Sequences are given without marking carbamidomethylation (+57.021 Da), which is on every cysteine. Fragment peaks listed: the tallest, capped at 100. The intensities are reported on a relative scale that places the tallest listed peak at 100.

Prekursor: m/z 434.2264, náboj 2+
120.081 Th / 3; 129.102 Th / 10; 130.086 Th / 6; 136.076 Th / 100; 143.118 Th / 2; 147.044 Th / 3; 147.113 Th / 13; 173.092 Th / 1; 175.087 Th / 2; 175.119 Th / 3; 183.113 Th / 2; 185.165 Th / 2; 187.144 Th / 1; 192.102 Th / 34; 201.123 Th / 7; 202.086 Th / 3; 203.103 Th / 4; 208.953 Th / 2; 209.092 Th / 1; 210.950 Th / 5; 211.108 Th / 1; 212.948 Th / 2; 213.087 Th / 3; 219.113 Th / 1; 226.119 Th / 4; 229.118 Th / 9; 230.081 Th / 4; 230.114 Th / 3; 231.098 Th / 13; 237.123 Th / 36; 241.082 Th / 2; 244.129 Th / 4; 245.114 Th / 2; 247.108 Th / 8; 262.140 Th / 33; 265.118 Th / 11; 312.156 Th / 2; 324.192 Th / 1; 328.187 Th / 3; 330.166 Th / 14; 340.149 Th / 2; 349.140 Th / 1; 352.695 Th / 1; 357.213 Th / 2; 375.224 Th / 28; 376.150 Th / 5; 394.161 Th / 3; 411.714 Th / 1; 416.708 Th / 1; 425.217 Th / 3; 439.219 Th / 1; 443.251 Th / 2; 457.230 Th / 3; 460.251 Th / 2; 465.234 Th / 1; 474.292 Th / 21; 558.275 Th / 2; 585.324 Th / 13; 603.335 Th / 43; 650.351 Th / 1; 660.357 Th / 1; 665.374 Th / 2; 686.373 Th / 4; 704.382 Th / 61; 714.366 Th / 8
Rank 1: YTEVIDK
Confidence: secure, 99%
Could also be: none in contention
Mods: none | Molecular formula: C39H62N8O14 | Share of listed intensity explained: 82% | Bond coverage: 6 of 6 | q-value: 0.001 | Protein match: 1,3-beta-glucanosyltransferase (PHR1, G8B9C5) | Taxon: Candida parapsilosis | Order taken from the database: none
Interpreted peaks: y1 at 147.113 | y2 at 262.140 | y3 at 375.224 | y4 at 474.292 | y5 at 603.335 | y6 at 704.382 | y6 2+ at 352.695 | b2 at 265.118 | b3 at 394.161 | y1-H2O at 129.102 | y1-NH3 at 130.086 | y2-H2O at 244.129 | y2-NH3 at 245.114 | y3-H2O at 357.213 | y5-H2O at 585.324 | y6-H2O at 686.373 | b2-H2O at 247.108 | b3-H2O at 376.150 | a2 at 237.123 | precursor-H2O 2+ at 425.217 | internal-EV-CO at 201.123 | internal-TE-CO at 203.103 | internal-EV-H2O at 211.108 | internal-TE-H2O at 213.087 | internal-EV at 229.118 | internal-TE at 231.098 | internal-TEV-H2O at 312.156 | internal-VID at 328.187 | internal-TEV at 330.166 | internal-TEVI at 443.251 | internal-EVID at 457.230 | Y immonium at 136.076

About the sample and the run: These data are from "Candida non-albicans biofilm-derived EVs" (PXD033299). Species of origin: Lodderomyces parapsilosis CDC317. The study characterises extracellular vesicles released by biofilms of three non-albicans Candida species, including their size and protein cargo and their effects on macrophage-like cells and antifungal resistance. This dataset holds the proteome of EVs from a 48 h Candida parapsilosis biofilm grown in RPMI 1640. Recorded for this sample: strain: CDC 317 (ATCC MYA-4646); material: biofilm-derived extracellular vesicles; medium: RPMI 1640; time: 48 h biofilm; setting: biofilm in roller bottles, 37 °C. Cleavage enzyme: trypsin. Instrument | Q Exactive.